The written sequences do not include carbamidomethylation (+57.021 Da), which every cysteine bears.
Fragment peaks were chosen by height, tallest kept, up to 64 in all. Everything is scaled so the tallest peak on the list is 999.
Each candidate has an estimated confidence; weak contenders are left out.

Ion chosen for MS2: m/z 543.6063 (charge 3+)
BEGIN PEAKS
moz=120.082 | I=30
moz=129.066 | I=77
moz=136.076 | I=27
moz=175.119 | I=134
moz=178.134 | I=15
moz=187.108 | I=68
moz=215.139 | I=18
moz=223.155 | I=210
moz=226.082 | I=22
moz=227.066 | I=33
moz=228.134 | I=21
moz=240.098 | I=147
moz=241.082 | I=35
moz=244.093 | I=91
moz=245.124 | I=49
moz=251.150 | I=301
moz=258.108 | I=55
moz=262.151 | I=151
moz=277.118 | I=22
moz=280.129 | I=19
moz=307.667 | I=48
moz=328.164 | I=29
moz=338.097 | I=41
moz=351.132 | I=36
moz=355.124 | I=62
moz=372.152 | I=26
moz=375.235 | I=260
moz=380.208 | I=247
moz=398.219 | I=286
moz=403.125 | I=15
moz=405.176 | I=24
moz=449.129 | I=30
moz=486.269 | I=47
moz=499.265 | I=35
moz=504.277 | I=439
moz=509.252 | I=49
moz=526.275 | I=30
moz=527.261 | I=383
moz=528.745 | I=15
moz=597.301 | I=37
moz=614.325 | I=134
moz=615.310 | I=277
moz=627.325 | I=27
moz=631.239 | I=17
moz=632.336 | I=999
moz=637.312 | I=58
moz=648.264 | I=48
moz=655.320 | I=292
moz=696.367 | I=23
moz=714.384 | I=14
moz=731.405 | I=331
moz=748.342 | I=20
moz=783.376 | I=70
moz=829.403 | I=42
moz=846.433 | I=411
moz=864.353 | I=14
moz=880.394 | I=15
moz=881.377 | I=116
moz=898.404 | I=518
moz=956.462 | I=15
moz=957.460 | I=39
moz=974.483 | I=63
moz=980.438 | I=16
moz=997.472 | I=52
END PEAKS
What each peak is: 175.119: y1, 262.151: y2, 375.235: y3, 504.277: y4, 632.336: y5, 731.405: y6, 846.433: y7, 974.483: y8, 251.150: b2, 398.219: b3, 527.261: b4, 655.320: b5, 328.164: b5^2+, 783.376: b6, 898.404: b7, 997.472: b8, 245.124: y2-NH3, 486.269: y4-H2O, 614.325: y5-H2O, 615.310: y5-NH3, 307.667: y5-H2O^2+, 714.384: y6-NH3, 829.403: y7-NH3, 957.460: y8-NH3, 380.208: b3-H2O, 509.252: b4-H2O, 637.312: b5-H2O, 880.394: b7-H2O, 881.377: b7-NH3, 980.438: b8-NH3, 223.155: a2, 499.265: a4, 627.325: a5, 228.134: VQ internal, 240.098: EQ-H2O internal, 244.093: QD internal, 258.108: EQ internal, 277.118: FE internal, 372.152: QQD internal, 405.176: FEQ internal, 120.082: imm. F
Rank 1: HIFEQQDVQELSR (99%)
Precursor error: +1.0 ppm | Matched intensity: 90% | Backbone bonds with an ion: 11 of 12 | Neutral mass: 1627.797 Da | Order taken from the database: H1-I2

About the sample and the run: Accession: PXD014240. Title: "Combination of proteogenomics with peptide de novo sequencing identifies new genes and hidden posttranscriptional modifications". The sample analysed here came from Sordaria macrospora. Enzyme: trypsin.